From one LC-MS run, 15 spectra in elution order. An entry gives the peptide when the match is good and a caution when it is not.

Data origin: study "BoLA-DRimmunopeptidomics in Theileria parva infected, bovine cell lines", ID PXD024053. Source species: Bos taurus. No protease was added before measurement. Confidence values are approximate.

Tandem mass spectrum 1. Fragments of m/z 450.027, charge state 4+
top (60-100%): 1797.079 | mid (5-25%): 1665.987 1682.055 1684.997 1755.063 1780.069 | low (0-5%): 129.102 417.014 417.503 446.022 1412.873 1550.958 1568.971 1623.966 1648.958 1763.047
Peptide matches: {"DLRPKKTRAMRRRL": "very likely"}
Assigned peaks:
ion	m/z
precursor	1797.079
y13	1682.055
b13	1665.987
y12-H2O	1550.958
y12	1568.971
y11	1412.873
b13-NH3	1648.958

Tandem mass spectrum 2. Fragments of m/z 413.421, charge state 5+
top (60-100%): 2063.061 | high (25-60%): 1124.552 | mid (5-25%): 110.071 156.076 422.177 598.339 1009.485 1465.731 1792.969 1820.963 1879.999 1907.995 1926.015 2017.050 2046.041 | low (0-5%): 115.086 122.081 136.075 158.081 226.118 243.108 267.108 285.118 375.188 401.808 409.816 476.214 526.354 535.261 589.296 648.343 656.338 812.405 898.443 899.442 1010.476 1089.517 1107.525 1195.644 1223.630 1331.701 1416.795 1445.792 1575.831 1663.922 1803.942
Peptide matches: {"LRRGDYRAFGRLMVESH": "toss-up"}
Assigned peaks:
ion	m/z
precursor	2063.061
b15	1820.963
y12	1465.731
b5	598.339
b16	1907.995
y1	156.076
imm. H	110.071
a15	1792.969
a16	1879.999
b13-NH3	1575.831
y2	243.108
b15-NH3	1803.942
b11-NH3	1331.701
imm. Y	136.075
precursor-H2O^5	409.816

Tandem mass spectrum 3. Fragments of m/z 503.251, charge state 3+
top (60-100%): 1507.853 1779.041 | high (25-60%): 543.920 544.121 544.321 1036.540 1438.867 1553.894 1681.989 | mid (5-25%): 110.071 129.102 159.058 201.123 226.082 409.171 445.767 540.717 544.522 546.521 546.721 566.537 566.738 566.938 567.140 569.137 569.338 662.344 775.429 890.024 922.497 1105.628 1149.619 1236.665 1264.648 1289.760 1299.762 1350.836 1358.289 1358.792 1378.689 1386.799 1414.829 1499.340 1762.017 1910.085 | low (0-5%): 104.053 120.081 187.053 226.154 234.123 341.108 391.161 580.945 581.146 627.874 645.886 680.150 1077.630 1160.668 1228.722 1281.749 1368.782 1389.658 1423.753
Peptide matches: {"ENDLNFIKQSKDG": "very likely"}
Assigned peaks:
ion	m/z
y9	1036.540
y11	1264.648
y6	662.344
y8	922.497
y10	1149.619
y7	775.429
y12	1378.689
b2-H2O	226.082
b3-H2O	341.108
imm. F	120.081

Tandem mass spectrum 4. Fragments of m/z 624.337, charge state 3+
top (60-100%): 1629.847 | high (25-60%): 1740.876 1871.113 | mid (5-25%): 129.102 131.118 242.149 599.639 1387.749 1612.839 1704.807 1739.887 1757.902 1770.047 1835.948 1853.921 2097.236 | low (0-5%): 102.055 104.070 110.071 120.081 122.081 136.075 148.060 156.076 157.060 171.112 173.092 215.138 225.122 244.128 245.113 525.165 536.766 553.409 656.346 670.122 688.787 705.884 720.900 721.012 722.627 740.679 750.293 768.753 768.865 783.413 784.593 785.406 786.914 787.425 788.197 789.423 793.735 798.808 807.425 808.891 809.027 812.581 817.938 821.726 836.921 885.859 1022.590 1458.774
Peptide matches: {"LQGNAFSQMKKLQQLH": "very likely"}
Assigned peaks:
ion	m/z
y14	1629.847
y15-NH3	1740.876
y15-H2O	1739.887
y11	1387.749
y15	1757.902
b2	242.149
y12	1458.774
y1	156.076
imm. F	120.081
b2-NH3	225.122
imm. H	110.071
y13^2	786.914

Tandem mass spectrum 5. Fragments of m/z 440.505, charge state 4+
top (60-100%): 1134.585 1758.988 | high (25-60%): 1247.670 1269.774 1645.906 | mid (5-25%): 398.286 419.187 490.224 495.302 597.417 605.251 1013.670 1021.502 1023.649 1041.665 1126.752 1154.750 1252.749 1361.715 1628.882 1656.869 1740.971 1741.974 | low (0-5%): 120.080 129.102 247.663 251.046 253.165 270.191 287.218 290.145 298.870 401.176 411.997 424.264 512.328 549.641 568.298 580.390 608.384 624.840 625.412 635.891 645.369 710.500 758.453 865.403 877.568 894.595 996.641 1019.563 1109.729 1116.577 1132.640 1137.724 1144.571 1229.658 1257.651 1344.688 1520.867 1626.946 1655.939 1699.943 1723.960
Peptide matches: {"IRKNILRFLDAERD": "near certain"}
Assigned peaks:
ion	m/z
precursor	1758.988
y9	1134.585
y10	1247.670
b10	1269.774
y13	1645.906
a9	1126.752
a5	597.417
y4	490.224
b4-NH3	495.302
y8	1021.502
y5	605.251
a8	1013.670
y3	419.187
b8-H2O	1023.649
y13-NH3	1628.882
b8	1041.665
y11	1361.715
b10-NH3	1252.749
b3	398.286
b9	1154.750
b4	512.328
b7	894.595
b5	625.412
y9-H2O	1116.577
y10-H2O	1229.658
b2-NH3	253.165
y2	290.145
y7	865.403
b7-NH3	877.568
b9-NH3	1137.724
b2	270.191
y3-H2O	401.176
b5-NH3	608.384
y11-NH3	1344.688
imm. F	120.080
b7^3	298.870
b4-H2O^2	247.663

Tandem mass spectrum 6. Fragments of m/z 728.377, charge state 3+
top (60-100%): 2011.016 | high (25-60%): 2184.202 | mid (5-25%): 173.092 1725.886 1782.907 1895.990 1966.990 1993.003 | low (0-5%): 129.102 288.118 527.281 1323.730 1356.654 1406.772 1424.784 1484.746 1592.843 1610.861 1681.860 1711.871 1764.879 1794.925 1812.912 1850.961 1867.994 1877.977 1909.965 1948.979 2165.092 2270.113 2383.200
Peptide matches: {"TPTQVKNRPTSITWDGLDPG": "very likely"}
Assigned peaks:
ion	m/z
b18	2011.016
y2	173.092
b17	1895.990
b15	1725.886
b16	1782.907
b18-H2O	1993.003
y18-H2O	1966.990
a17	1867.994
b13	1424.784
b14	1610.861
y3	288.118
b12	1323.730
b17-H2O	1877.977
b13-H2O	1406.772
b5	527.281
b14-H2O	1592.843

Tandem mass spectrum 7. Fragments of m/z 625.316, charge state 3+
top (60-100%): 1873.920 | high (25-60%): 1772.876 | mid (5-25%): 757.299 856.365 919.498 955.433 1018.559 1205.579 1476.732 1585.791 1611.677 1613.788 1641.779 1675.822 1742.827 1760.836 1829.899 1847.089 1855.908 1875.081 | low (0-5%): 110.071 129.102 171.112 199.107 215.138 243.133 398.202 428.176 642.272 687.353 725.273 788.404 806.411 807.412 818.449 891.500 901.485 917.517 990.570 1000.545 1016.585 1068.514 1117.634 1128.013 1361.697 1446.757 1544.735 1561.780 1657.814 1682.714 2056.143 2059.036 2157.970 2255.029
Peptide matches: {"TPNDLKHLVVDEDHEL": "near certain"}
Assigned peaks:
ion	m/z
precursor	1873.920
y15	1772.876
b15	1742.827
y14	1675.822
y7	856.365
b9	1018.559
y8	955.433
b8	919.498
b14	1613.788
b13	1476.732
y6	757.299
y10	1205.579
a14	1585.791
b7-H2O	788.404
y13	1561.780
a9	990.570
b10	1117.634
y9	1068.514
a8	891.500
y2-H2O	243.133
a2	171.112
y12	1446.757
imm. H	110.071
b2	199.107
y5	642.272
b7 iso1	807.412
b7	806.411
y14-H2O	1657.814
y3	398.202
b9-H2O	1000.545
b4	428.176
b8-H2O	901.485
b12	1361.697

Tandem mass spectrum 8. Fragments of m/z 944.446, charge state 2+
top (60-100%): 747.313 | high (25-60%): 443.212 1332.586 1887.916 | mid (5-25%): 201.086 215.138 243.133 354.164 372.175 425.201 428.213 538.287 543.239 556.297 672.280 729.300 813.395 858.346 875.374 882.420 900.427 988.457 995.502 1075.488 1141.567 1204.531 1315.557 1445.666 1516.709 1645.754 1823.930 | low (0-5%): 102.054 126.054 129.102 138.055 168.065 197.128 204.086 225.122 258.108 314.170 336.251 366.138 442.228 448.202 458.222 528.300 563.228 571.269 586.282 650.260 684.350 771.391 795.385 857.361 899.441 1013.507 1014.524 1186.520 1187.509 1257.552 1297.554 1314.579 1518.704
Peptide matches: {"EIEAIQESLQPSDKDEG": "near certain"}
Assigned peaks:
ion	m/z
y7	747.313
y12	1332.586
b4	443.212
y10	1075.488
y11	1204.531
y12-NH3	1315.557
y13	1445.666
b4-H2O	425.201
y8-NH3	858.346
y14	1516.709
b3-H2O	354.164
a2	215.138
b3	372.175
int PSDKDE	672.280
y7-H2O	729.300
y15	1645.754
y8	875.374
b7	813.395
b5	556.297
int PSDKD	543.239
b8-H2O	882.420
int PSDK	428.213
y9	988.457
b2	243.133
b5-H2O	538.287
b9-H2O	995.502
b10	1141.567
b8	900.427
int EA	201.086
y5	563.228
b2-H2O	225.122
y4	448.202
y8-H2O	857.361
int IEA	314.170
a5	528.300
b6	684.350
int QE	258.108
y12-H2O	1314.579
b7-H2O	795.385
b9	1013.507
y11-NH3	1187.509
y11-H2O	1186.520
int EAIQ	442.228
y6	650.260
a1	102.054
int IQES	458.222

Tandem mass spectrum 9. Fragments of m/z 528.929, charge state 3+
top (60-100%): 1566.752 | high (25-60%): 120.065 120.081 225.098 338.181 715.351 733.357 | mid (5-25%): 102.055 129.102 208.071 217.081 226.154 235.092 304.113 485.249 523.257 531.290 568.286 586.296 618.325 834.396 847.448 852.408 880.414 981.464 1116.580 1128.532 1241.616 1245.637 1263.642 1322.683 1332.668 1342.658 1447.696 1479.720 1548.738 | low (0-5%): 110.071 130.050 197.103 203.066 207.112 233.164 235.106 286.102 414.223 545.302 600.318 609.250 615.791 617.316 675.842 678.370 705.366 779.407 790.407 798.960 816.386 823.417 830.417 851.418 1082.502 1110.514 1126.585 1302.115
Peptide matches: {"SHIFTFPKASFSDT": "near certain"}
Assigned peaks:
ion	m/z
b2	225.098
b6	733.357
y1	120.065
b3	338.181
b6-H2O	715.351
imm. F	120.081
y2-H2O	217.081
b5	586.296
b5-H2O	568.286
y8-H2O	834.396
y9-H2O	981.464
b4	485.249
y13-H2O	1479.720
int PKASFS	618.325
b10	1116.580
y2	235.092
y12-H2O	1342.658
b11	1263.642
int PK	226.154
y8	852.408
b13-H2O	1447.696
y1-H2O	102.055
int PKASF	531.290
b12-H2O	1332.668
y3-H2O	304.113
b11-H2O	1245.637
a2	197.103
b7	830.417
a6	705.366
y11-NH3^2	615.791
y6-H2O	609.250
y10-H2O	1082.502
int SF	235.106
b12^2	675.842
int SD	203.066
int SF-CO	207.112
imm. H	110.071

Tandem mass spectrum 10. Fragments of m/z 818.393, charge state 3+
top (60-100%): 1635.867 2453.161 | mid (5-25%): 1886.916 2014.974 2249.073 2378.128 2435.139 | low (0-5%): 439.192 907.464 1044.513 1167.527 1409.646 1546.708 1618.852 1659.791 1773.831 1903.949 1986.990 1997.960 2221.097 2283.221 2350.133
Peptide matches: {"[Gln->pyro-Glu]-QPGREEGTSLELEHLNLQPHEG": "very likely"}
Assigned peaks:
ion	m/z
precursor	2453.161
b18	2014.974
b21	2378.128
b17	1886.916
b20	2249.073
b16	1773.831
a20	2221.097
y4	439.192
b13	1409.646
b15	1659.791
b14	1546.708
y9	1044.513
b11	1167.527
a18	1986.990
a21	2350.133
y8	907.464
b18-NH3	1997.960

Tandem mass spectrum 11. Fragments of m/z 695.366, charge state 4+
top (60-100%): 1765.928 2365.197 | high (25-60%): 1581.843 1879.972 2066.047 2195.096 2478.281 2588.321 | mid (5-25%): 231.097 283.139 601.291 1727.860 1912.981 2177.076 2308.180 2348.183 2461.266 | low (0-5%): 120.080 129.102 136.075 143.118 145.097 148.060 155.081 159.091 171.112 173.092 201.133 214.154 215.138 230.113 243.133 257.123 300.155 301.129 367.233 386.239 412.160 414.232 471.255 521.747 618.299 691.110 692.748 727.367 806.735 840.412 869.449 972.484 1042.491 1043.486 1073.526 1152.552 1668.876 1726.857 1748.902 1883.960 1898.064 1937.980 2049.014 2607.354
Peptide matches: {"ATQIGIEWNPSPVGRVTPKEWREQ": "near certain"}
Assigned peaks:
ion	m/z
y15	1765.928
y20	2365.197
y21	2478.281
y17	2066.047
y18	2195.096
y16	1879.972
y13	1581.843
y22-H2O	2588.321
y19	2308.180
y20-NH3	2348.183
b3-H2O	283.139
y18-H2O	2177.076
y21-NH3	2461.266
y14	1668.876
y22^3	869.449
y17-NH3	2049.014
b4	414.232
b2-H2O	155.081
y7	972.484
y15-NH3	1748.902
imm. W	159.091
b2	173.092
int GIE	300.155
int IG-CO	143.118
int IE	243.133
int IE-CO	215.138
int TQ	230.113
a2	145.097
int IG	171.112
precursor-NH3^4	691.110
y4	618.299
a4	386.239
b5	471.255
y8	1073.526
int WN	301.129

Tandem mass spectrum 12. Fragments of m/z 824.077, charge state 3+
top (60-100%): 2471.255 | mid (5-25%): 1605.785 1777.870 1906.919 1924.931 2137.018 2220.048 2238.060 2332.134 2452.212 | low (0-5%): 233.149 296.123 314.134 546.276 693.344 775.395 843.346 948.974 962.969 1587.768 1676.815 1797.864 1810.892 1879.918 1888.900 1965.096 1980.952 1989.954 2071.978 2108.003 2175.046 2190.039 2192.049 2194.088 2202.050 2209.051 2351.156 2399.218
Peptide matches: {"NPTKDGDDAHEAKLIATFPDTLT": "very likely"}
Assigned peaks:
ion	m/z
b21-H2O	2220.048
b18	1924.931
b21	2238.060
b18-H2O	1906.919
b20	2137.018
b15	1605.785
b17	1777.870
y5	546.276
b22	2351.156
b16	1676.815
int PDT	314.134
b3-NH3	296.123
b15-H2O	1587.768
y2	233.149
y18-H2O^2	948.974
b18^2	962.969
y6	693.344
b8	843.346

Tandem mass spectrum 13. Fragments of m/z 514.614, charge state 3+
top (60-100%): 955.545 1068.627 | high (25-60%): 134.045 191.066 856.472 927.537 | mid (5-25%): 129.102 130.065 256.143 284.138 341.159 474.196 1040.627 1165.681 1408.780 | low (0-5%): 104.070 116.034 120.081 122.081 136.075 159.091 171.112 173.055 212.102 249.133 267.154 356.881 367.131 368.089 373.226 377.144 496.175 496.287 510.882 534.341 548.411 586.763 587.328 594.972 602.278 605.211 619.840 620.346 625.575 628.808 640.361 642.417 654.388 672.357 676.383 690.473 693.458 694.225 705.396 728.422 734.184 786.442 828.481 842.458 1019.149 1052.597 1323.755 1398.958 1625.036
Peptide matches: {"IGLIHGHQVIPWGD": "near certain"}
Assigned peaks:
ion	m/z
b10	1068.627
b9	955.545
b8	856.472
y1	134.045
y2	191.066
a10	1040.627
b13	1408.780
int PW-CO	256.143
int PW	284.138
b11	1165.681
int PWG	341.159
y4	474.196
imm. W	159.091
y2-H2O	173.055
a8	828.481
y1-H2O	116.034
b7	728.422
b5	534.341
b12^2	676.383
int VIPW	496.287
b2	171.112
y3	377.144

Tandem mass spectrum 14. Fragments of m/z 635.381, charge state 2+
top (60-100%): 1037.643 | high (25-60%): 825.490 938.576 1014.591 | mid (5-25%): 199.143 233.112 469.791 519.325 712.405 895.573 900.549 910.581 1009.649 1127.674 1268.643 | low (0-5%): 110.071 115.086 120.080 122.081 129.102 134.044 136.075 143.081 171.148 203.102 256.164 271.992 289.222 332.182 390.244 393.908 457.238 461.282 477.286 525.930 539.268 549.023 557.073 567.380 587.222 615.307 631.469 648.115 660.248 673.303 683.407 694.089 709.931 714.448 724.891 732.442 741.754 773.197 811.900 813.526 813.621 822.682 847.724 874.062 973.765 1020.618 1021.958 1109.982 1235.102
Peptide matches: {"AALNSVRLLVVD": "near certain"}
Assigned peaks:
ion	m/z
b10	1037.643
b9	938.576
b8	825.490
y9	1014.591
y2	233.112
a10	1009.649
b9^2	469.791
b7	712.405
y8	900.549
a9	910.581
int VV	199.143
y10	1127.674
b10^2	519.325
y6	714.448
b10-NH3	1020.618
b2	143.081
int VV-CO	171.148
b9-NH3^2	461.282
b5	457.238
b3	256.164
y1	134.044
a2	115.086
y3	332.182

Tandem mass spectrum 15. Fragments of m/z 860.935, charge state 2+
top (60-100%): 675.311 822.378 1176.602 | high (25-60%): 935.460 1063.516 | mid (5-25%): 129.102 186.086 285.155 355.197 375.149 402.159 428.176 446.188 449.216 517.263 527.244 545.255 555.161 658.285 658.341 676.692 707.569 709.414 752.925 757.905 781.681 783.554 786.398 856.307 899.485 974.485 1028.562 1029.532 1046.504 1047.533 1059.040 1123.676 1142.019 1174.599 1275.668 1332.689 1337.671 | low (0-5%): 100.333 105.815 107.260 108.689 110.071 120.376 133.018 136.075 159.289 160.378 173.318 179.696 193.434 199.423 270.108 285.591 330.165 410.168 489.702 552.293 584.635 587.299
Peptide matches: {"ASGTEVIQLFPEKGNM": "very likely"}
Assigned peaks:
ion	m/z
y6	675.311
y10	1176.602
y7	822.378
y9	1063.516
y8	935.460
b6	545.255
b9	899.485
b6-H2O	527.244
y9-NH3	1046.504
b8	786.398
y4	449.216
y11	1275.668
int PEK	355.197
y6-NH3	658.285
b10-NH3	1029.532
b5	446.188
b5-H2O	428.176
b7	658.341
a6	517.263
int SGTE	375.149
int TEV	330.165